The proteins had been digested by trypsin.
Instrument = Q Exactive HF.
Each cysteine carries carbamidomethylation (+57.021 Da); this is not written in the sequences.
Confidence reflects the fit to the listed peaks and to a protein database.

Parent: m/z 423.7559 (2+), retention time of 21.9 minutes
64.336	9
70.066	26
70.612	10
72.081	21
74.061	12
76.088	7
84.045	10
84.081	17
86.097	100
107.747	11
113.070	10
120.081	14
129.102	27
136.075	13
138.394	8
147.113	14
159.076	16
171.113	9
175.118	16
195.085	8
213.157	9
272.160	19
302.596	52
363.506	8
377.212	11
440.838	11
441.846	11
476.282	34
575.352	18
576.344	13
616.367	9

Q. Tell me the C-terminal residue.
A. Arginine (R).

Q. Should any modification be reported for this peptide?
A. None.

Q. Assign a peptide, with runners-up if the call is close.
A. TGLVVTTR, probability 99%

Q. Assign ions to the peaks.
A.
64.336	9 ?
70.066	26 ?
70.612	10 ?
72.081	21 V immonium
74.061	12 a1
76.088	7 ?
84.045	10 ?
84.081	17 ?
86.097	100 L/I immonium
107.747	11 ?
113.070	10 ?
120.081	14 ?
129.102	27 ?
136.075	13 ?
138.394	8 ?
147.113	14 ?
159.076	16 b2
171.113	9 internal GL
175.118	16 y1
195.085	8 ?
213.157	9 internal LV
272.160	19 b3
302.596	52 ?
363.506	8 ?
377.212	11 y3
440.838	11 ?
441.846	11 ?
476.282	34 y4
575.352	18 y5
576.344	13 ?
616.367	9 ?

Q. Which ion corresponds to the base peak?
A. You are looking at L/I immonium at m/z 86.097, which corresponds to the immonium ion of leucine or isoleucine.

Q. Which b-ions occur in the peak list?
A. b2 and b3.